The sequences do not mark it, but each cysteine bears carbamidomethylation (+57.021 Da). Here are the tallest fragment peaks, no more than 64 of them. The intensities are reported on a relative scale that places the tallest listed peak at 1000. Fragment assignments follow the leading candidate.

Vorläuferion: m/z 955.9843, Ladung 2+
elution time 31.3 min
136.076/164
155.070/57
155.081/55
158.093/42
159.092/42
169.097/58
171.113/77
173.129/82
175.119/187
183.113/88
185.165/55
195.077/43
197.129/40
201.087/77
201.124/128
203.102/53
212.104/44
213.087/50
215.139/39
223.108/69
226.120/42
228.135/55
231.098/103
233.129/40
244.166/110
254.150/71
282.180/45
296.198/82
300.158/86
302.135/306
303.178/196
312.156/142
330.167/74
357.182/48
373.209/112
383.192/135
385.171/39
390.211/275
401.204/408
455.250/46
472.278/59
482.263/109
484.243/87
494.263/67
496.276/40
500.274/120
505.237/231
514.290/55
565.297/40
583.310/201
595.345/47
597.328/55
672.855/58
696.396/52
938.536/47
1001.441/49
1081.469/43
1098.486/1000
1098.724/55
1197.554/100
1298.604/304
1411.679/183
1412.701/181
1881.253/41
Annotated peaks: 1098.486 (y9), 401.204 (b4), 302.135 (int. TEA), 1298.604 (y11), 390.211 (y3), 505.237 (y4), 303.178 (y2), 175.119 (y1), 1411.679 (y12), 136.076 (immonium Y), 312.156 (b3-H2O), 383.192 (b4-H2O), 201.124 (b2), 500.274 (b5), 373.209 (a4), 482.263 (b5-H2O), 231.098 (int. TE), 1197.554 (y10), 183.113 (b2-H2O), 300.158 (int. EAV), 173.129 (a2), 171.113 (int. AV), 201.087 (int. EA), 330.167 (b3), 472.278 (a5), 169.097 (int. PA), 203.102 (int. TE-CO), 696.396 (b7-H2O), 213.087 (int. TE-H2O), 1001.441 (y8), 595.345 (b6-H2O), 1081.469 (y9-NH3), 158.093 (y1-NH3), 197.129 (int. VP), 215.139 (int. IT)
Likeliest peptide: VTEAVITVPAYFDDSQR
Estimated confidence: 99%
Alternatives: none
Formula: C85H131N21O29
Theoretical neutral mass: 1909.9422 Da
Precursor mass error: +6.2 ppm
Share of listed intensity explained: 74%
Residues the ladder does not order: V1-T2, A10-D13

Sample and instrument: Sample from Nitrospira moscoviensis. For digestion, trypsin was used. Acquired on Q Exactive.